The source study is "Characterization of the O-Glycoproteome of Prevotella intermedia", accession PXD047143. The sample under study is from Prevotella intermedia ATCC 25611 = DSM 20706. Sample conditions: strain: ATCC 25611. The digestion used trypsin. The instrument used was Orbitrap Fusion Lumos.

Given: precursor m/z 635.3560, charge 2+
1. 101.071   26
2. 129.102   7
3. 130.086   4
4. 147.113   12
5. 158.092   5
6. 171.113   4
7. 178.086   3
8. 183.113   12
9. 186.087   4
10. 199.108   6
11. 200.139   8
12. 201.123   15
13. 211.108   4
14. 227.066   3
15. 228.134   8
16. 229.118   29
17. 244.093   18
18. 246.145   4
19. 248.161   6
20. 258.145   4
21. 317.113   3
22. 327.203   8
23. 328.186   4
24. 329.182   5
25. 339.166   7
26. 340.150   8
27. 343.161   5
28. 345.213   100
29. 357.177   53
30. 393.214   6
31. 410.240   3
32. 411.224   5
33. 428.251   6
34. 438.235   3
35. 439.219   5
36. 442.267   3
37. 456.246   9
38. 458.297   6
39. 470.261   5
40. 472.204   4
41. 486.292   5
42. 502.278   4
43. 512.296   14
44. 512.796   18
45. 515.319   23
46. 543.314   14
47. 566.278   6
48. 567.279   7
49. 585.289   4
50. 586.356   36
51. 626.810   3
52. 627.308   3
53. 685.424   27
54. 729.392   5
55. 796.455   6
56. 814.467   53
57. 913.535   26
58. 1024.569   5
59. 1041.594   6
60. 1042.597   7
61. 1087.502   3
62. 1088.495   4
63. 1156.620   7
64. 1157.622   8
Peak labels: y1 at 147.11, y2 at 248.16, y3 at 345.21, y4 at 458.30, y5 at 515.32, y6 at 586.36, y7 at 685.42, y8 at 814.47, y9 at 913.54, y10 at 1041.59, y11 at 1156.62, b2 at 229.12, b3 at 357.18, b4 at 456.25, b5 at 585.29, y1-H2O at 129.10, y1-NH3 at 130.09, y3-H2O at 327.20, y3-NH3 at 328.19, y8-H2O at 796.46, y10-NH3 at 1024.57, y10-H2O(2+) at 512.30, b2-H2O at 211.11, b3-H2O at 339.17, b3-NH3 at 340.15, b4-H2O at 438.24, b4-NH3 at 439.22, b5-H2O at 567.28, a2 at 201.12, a3 at 329.18, a4 at 428.25, VA internal at 171.11, PT internal at 199.11, QV-CO internal at 200.14, QV internal at 228.13, DQ internal at 244.09, DQV internal at 343.16, DQVE internal at 472.20, immonium Q at 101.07, y10-H2O(2+) 13C at 512.80, y10 13C at 1042.60, y11 13C at 1157.62
Hits:
#1 LDQVEVAGLPTK: 0.99
Chemical formula: C56H96N14O19 | Calculated mass: 1268.6976 Da | Precursor error: -0.1 ppm | Matched intensity: 85% | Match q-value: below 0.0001